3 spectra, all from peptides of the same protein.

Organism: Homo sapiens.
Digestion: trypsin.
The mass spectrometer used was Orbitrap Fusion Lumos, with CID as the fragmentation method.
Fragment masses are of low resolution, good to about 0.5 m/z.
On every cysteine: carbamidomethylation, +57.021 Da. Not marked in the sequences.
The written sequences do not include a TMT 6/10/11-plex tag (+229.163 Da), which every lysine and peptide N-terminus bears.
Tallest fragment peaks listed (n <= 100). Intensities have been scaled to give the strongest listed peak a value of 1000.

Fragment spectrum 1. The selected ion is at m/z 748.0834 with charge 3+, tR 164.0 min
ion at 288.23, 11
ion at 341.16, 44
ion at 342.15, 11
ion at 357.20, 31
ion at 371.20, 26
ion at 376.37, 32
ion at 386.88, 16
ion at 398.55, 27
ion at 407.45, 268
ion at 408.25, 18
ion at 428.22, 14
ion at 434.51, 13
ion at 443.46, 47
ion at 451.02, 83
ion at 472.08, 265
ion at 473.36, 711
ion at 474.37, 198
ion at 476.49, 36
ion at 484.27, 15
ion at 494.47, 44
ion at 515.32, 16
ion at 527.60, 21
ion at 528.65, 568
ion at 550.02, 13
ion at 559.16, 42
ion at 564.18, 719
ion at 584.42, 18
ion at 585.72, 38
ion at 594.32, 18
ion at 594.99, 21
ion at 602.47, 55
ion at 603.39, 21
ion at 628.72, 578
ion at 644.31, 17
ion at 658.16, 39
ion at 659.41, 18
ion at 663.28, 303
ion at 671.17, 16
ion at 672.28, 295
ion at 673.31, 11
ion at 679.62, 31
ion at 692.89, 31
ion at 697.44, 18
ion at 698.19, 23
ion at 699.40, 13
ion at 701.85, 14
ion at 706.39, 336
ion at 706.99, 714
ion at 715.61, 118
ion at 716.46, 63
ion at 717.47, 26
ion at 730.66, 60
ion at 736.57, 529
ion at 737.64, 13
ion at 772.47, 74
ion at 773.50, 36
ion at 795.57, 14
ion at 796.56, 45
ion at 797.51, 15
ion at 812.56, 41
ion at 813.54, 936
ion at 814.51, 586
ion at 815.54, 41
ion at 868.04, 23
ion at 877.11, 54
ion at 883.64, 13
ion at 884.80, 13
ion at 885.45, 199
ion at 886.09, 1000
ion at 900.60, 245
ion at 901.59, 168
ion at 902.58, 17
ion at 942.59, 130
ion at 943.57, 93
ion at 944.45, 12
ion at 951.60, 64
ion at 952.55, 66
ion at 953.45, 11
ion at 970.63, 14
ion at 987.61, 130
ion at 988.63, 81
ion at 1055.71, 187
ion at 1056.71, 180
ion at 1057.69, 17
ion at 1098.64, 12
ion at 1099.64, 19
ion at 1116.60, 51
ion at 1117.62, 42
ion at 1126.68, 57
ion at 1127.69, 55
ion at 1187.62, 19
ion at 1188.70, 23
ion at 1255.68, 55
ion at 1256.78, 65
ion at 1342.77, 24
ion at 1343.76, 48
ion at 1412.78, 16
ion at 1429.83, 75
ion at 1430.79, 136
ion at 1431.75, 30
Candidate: SVNEILGLAESSPNEPK
Match probability: 0.99
Fragment assignments: y1 +K (376.37) | y2 +P (473.36) | y3 +E (602.47) | y5 +PN (813.54) | y5++ (407.45) | y6 +S (900.60) | y6++ (451.02) | y7 +S (987.61) | y7++ (494.47) | y8 +E (1116.60) | y11++ +GLA (679.62) | b5 (772.47) | b7 +LG (942.59) | b7++ (472.08) | b8 +L (1055.71) | b8++ (528.65) | b9 +A (1126.68) | b9++ (564.18) | b10 +E (1255.68) | b10++ (628.72) | b11 +S (1342.77) | b11++ (672.28) | b12 +S (1429.83) | b12++ (715.61) | y5-NH3 (796.56) | b11-H2O++ (663.28) | b12-H2O++ (706.39) | b15++ or b6 (885.45) | y2 iso1 (474.37) | y3 iso1 (603.39) | b5 iso1 (773.50) | y5-NH3 iso1 (797.51) | y5 iso1 (814.51) | y6 iso1 (901.59) | b7 iso1 (943.57) | y7 iso1 (988.63) | y8 iso1 (1117.62)

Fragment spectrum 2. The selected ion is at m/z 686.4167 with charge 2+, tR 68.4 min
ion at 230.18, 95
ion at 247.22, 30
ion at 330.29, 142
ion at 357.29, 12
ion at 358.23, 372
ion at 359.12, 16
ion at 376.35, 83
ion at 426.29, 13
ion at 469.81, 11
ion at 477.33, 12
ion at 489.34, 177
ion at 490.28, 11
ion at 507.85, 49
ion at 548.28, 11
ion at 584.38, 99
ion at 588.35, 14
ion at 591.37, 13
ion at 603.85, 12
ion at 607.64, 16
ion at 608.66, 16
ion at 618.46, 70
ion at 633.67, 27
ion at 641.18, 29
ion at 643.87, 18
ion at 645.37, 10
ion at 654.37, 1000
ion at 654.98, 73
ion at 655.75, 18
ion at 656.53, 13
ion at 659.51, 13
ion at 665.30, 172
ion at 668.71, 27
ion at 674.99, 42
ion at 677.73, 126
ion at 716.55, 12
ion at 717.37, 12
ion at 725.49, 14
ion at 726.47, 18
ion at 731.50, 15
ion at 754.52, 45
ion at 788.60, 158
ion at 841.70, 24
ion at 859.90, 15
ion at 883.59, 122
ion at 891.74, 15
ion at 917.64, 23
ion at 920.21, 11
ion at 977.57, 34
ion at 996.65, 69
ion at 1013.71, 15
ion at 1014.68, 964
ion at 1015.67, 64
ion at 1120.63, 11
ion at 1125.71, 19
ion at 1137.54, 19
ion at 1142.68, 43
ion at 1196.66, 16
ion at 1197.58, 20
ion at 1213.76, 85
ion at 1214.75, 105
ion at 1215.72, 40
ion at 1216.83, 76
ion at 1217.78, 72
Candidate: QPEGLELK
Match probability: 0.99
Fragment assignments: y1 +K (376.35) | y2 +L (489.34) | y3 +E (618.46) | y5 +GL (788.60) | y6 +E (917.64) | y7 +P (1014.68) | y7++ (507.85) | b1 +Q (358.23) | b3 +PE (584.38) | b5 +GL (754.52) | b6 +E (883.59) | a1 (330.29) | precursor-H2O++ (677.73) | b1 iso1 (359.12) | y2 iso1 (490.28) | y7 iso1 (1015.67)

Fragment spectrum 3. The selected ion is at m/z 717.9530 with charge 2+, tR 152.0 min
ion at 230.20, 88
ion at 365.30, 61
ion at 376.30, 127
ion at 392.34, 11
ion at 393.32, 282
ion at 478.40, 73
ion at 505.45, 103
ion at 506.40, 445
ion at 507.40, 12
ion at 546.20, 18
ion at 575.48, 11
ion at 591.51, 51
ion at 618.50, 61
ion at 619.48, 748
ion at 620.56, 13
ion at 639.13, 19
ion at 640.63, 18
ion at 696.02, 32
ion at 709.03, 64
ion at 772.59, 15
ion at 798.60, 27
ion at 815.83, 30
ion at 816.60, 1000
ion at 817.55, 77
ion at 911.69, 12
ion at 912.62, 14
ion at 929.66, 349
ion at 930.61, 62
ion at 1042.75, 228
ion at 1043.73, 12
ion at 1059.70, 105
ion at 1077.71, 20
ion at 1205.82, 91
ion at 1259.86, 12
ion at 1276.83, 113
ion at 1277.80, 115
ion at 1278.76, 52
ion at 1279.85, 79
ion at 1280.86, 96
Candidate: YILPTLEK
Match probability: 0.99
Fragment assignments: y1 +K (376.30) | y2 +E (505.45) | y3 +L (618.50) | y5 +PT (816.60) | y6 +L (929.66) | y7 +I (1042.75) | b1 +Y (393.32) | b2 +I (506.40) | b3 +L (619.48) | b5 +PT (817.55) | b7 +LE (1059.70) | y5-H2O (798.60) | y6-H2O (911.69) | a1 (365.30) | a2 (478.40) | a3 (591.51) | precursor-H2O++ (709.03) | b2 iso1 (507.40) | b3 iso1 (620.56) | y7 iso1 (1043.73)

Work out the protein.
Caspase activity and apoptosis inhibitor 1 (CAAP1, Q9H8G2).

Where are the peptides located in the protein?
YILPTLEK (105-112), QPEGLELK (238-245), SVNEILGLAESSPNEPK (301-317).

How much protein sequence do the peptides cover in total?
9%, that is 33 of 361 residues.